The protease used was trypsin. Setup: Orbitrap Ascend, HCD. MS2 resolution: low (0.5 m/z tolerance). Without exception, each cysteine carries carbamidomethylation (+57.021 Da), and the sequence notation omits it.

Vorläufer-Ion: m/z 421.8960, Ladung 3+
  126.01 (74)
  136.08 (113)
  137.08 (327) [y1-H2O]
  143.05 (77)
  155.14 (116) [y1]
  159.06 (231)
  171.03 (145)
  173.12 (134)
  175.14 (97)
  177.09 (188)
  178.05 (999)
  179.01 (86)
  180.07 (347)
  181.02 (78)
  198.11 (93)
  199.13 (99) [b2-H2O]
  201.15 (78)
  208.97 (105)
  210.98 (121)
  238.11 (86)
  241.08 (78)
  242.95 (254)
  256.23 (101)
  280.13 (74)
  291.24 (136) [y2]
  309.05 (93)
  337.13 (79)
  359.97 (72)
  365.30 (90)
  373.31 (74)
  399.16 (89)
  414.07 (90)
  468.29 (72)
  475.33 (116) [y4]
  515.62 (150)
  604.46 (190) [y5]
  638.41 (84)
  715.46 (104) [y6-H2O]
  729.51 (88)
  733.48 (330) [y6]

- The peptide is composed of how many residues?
  Number of residues: 11.

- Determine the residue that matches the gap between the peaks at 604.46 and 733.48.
  Gap: 129.02 | Match: glutamate (E) | Residue mass: 129.04

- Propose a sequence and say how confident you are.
  ESQSVEEALK[Label:13C(6)15N(2)]K[Label:13C(6)15N(2)]
P(correct): 99%

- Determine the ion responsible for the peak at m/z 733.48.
  That peak, m/z 733.48, is y6: the last 6 residues (EEALKK), charge 1+.

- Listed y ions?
  y1, y2, y4, y5 and y6.

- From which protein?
  GMP synthase [glutamine-hydrolyzing] (GMPS, P49915), residues 279 to 289.

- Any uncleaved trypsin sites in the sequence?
  There are none.